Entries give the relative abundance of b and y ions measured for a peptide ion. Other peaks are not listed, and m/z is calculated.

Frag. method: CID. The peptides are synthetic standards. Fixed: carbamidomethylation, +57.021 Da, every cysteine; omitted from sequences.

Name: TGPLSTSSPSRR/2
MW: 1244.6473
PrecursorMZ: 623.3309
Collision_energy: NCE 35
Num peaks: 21
175.119 3 y1
256.129 14 b3
331.220 2 y2
345.188 2 y6++
369.213 9 b4
395.712 3 y7++
418.252 2 y3
439.228 10 y8++
456.245 9 b5
495.770 3 y9++
515.305 24 y4
536.275 12 b11++
544.296 62 y10++
557.293 3 b6
572.807 33 y11++
602.337 100 y5
689.369 12 y6
731.357 5 b8
790.417 10 y7
877.449 12 y8
1071.543 52 b11

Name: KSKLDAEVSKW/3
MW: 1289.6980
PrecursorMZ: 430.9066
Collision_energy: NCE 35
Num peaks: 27
205.097 21 y1
216.134 17 b2
229.160 2 b4++
260.150 6 y4++
286.674 9 b5++
322.192 3 b6++
333.192 7 y2
344.229 2 b3
360.190 5 y6++
386.714 12 b7++
420.224 100 y3
436.248 4 b8++
457.313 2 b4
479.764 2 b9++
519.293 41 y4
538.293 6 y9++
543.811 16 b10++
572.340 11 b5
581.809 63 y10++
643.377 2 b6
648.335 9 y5
719.372 11 y6
772.420 2 b7
834.399 2 y7
871.488 3 b8
947.483 2 y8
958.520 5 b9

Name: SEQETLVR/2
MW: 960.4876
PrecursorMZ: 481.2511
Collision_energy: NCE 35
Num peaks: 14
175.119 27 y1
217.082 48 b2
274.187 32 y2
345.140 9 b3
373.214 100 y6++
387.271 20 y3
437.735 18 y7++
474.183 11 b4
488.319 18 y4
575.231 7 b5
617.362 39 y5
688.315 7 b6
745.420 93 y6
787.383 14 b7

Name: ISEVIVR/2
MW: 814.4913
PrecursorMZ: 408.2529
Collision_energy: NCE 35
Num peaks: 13
175.119 9 y1
201.123 38 b2
274.187 14 y2
308.195 3 y5++
330.166 9 b3
351.711 2 y6++
387.271 35 y3
429.234 14 b4
486.340 37 y4
542.318 5 b5
615.382 100 y5
641.387 4 b6
702.414 46 y6

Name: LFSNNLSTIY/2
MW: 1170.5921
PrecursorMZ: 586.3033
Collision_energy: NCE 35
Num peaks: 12
182.081 46 y1
261.160 4 b2
295.165 14 y2
396.213 7 y3
483.245 86 y4
576.278 57 b5
596.329 11 y5
689.362 79 b6
710.372 4 y6
776.394 7 b7
877.441 21 b8
990.525 100 b9

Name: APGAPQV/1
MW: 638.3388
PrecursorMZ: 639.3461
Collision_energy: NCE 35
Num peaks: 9
226.119 21 b3
246.145 2 y2
297.156 3 b4
343.198 100 y3
394.208 2 b5
414.235 3 y4
471.256 4 y5
522.267 16 b6
568.309 9 y6

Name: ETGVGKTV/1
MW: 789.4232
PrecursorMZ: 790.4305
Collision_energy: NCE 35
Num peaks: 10
288.119 5 b3
347.229 12 y3
387.187 27 b4
404.250 33 y4
444.209 16 b5
503.319 10 y5
560.340 53 y6
572.304 55 b6
661.388 43 y7
673.352 100 b7

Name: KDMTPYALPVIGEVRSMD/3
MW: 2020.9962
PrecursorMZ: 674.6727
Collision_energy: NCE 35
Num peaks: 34
265.085 3 y2
352.117 5 y3
375.170 15 b3
397.179 5 y7++
404.189 5 b7++
453.721 15 y8++
460.731 10 b8++
476.217 10 b4
508.218 23 y4
509.257 13 b9++
551.782 62 y10++
558.792 28 b10++
573.270 26 b5
607.287 41 y5
608.324 41 y11++
615.334 67 b11++
643.844 33 b12++
708.366 31 b13++
736.329 26 y6
757.900 36 b14++
773.900 13 y14++
793.351 87 y7
807.371 13 b7
824.424 100 y15++
835.950 72 b15++
879.466 85 b16++
889.944 31 y16++
906.435 18 y8
920.455 44 b8
944.987 85 b17++
947.458 5 y17++
1005.503 3 y9
1102.556 18 y10
1116.576 15 b10

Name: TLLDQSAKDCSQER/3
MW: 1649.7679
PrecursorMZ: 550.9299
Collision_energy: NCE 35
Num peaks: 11
215.139 6 b2
328.223 1 b3
443.250 1 b4
461.706 1 y7++
497.225 1 y8++
519.252 2 y4
540.741 3 y9++
604.770 3 y10++
662.283 12 y11++
718.825 100 y12++
775.367 2 y13++

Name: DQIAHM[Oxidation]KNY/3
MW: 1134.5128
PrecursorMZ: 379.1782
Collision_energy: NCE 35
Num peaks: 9
182.081 2 y1
244.093 19 b2
354.660 5 y5++
357.177 4 b3
390.179 27 y6++
446.721 100 y7++
477.727 3 b8++
510.750 1 y8++
571.254 1 y4

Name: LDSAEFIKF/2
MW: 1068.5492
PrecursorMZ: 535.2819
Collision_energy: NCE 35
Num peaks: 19
166.086 46 y1
229.118 37 b2
294.181 94 y2
316.150 9 b3
342.192 6 y5++
387.187 9 b4
407.265 26 y3
421.226 11 y7++
452.742 66 b8++
478.740 17 y8++
516.230 46 b5
554.334 29 y4
663.298 29 b6
683.376 29 y5
754.413 14 y6
776.383 100 b7
841.445 89 y7
904.477 83 b8
956.472 11 y8